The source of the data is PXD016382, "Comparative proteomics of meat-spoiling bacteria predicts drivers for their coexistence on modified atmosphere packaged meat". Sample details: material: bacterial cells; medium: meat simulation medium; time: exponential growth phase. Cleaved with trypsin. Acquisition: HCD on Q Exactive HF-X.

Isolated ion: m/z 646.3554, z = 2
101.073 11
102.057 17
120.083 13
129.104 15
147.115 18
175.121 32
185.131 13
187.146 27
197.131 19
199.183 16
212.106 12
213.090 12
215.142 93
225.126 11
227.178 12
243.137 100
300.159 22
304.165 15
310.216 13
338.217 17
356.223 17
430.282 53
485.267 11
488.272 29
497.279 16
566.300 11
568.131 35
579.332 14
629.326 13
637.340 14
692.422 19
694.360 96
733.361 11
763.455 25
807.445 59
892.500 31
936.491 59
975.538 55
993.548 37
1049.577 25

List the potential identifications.
ELIELGAEVYR
Assignment confidence: confident
Close rivals: none

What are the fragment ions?
y1 = 175.121; y4 = 566.300; y5 = 637.340; y6 = 694.360; y7 = 807.445; y8 = 936.491; y9 = 1049.577; b2 = 243.137; b3 = 356.223; b4 = 485.267; b2-H2O = 225.126; a1 = 102.057; a2 = 215.142; internal-LI-CO = 199.183; internal-LI = 227.178; internal-ELG = 300.159